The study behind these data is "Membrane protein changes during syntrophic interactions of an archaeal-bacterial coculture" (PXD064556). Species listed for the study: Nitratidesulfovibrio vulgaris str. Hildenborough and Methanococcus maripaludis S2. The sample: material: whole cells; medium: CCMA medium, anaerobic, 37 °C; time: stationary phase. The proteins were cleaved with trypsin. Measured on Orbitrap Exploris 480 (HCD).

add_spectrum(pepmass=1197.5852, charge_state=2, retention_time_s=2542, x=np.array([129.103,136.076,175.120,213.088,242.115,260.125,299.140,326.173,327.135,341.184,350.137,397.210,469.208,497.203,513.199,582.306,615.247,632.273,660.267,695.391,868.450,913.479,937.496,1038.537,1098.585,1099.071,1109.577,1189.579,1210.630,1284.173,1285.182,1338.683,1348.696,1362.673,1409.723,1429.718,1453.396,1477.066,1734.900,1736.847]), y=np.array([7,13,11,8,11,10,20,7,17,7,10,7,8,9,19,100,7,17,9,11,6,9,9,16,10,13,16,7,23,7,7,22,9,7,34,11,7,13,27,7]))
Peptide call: YYADFPDIAQTATNQIPFYR (prob. 0.99)
Modifications: none
Precursor mass error: +9.6 ppm
Explained intensity: 71%
Backbone bonds with an ion: 12 of 19
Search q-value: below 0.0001
Organism: Methanococcus maripaludis
Fragment assignments:
m/z 175.120: y1
m/z 582.306: y4
m/z 695.391: y5
m/z 937.496: y7
m/z 1038.537: y8
m/z 1109.577: y9
m/z 1210.630: y10
m/z 1338.683: y11
m/z 1409.723: y12
m/z 1734.900: y15
m/z 327.135: b2
m/z 513.199: b4
m/z 660.267: b5
m/z 299.140: a2
m/z 632.273: a5
m/z 213.088: internal PD
m/z 326.173: internal PDI
m/z 350.137: internal YAD
m/z 397.210: internal PDIA
m/z 497.203: internal YADF
m/z 136.076: Y immonium